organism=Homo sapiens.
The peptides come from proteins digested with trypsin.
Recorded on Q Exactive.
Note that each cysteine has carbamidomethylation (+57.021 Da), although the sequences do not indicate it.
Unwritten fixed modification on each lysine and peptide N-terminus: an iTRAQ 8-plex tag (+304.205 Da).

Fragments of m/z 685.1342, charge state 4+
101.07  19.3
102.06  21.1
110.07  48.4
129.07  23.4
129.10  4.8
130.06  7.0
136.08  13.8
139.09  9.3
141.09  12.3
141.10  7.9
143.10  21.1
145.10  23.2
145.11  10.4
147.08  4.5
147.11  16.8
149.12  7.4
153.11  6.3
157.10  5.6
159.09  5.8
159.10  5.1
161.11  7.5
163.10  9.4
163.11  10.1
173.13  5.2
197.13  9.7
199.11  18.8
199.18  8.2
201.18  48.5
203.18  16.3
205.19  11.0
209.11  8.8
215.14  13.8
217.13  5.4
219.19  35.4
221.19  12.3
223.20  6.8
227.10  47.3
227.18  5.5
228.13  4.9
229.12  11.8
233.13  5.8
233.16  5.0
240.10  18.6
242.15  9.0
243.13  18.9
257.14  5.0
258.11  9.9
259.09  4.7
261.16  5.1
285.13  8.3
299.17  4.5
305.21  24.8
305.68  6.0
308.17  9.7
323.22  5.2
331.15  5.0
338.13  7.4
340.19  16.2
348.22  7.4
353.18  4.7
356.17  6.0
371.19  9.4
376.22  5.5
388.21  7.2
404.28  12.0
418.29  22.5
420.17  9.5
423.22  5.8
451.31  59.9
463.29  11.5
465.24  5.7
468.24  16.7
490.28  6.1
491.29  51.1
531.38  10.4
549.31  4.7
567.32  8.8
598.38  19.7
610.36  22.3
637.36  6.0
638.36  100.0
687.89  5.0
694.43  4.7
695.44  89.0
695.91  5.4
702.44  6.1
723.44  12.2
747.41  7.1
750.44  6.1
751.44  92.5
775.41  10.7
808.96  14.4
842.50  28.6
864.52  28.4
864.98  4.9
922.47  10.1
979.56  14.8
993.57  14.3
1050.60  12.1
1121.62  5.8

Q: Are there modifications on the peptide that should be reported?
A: None.

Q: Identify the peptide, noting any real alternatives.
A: WFLLEQPEIQVAHFPFK
Estimated confidence: 0.99
Competing matches: none found

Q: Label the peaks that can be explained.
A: b2 = 638.36 | b3 = 751.44 | y3 = 695.44 | y1 = 451.31 | b1 = 491.29 | immonium H = 110.07 | internal-PE = 227.10 | y4 = 842.50 | b4 = 864.52 | tag ion = 305.21 | a2 = 610.36 | immonium E = 102.06 | y2 = 598.38 | immonium Q = 101.07 | internal-LE = 243.13 | internal-PE-CO = 199.11 | internal-EQ-H2O = 240.10 | internal-LEQP = 468.24 | internal-PEI = 340.19 | y5 = 979.56 | y11²⁺ = 808.96 | b5 = 993.57 | internal-LE-CO = 215.14 | a3 = 723.44 | y6 = 1050.60 | a1 = 463.29 | internal-EQ = 258.11 | internal-VAH = 308.17 | internal-LEQ = 371.19 | internal-IQ = 242.15 | internal-HF = 285.13 | internal-LL-CO = 199.18 | y3²⁺ = 348.22 | y5²⁺ = 490.28 | internal-AHF = 356.17 | b6 = 1121.62 | immonium W = 159.09 | internal-LL = 227.18 | y9²⁺ = 695.91 | internal-FL = 261.16 | internal-FL-CO = 233.16 | internal-HF-CO = 257.14 | internal-QV = 228.13 | internal-LEQ-H2O = 353.18 | internal-QVA = 299.17

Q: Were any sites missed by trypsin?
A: The peptide contains none.

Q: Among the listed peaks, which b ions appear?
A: b1, b2, b3, b4, b5 and b6.

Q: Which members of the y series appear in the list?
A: y1, y2, y3, y4, y5, y6, y9 and y11.

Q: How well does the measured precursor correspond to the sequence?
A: The error is -6.4 ppm relative to the theoretical m/z of 685.1386.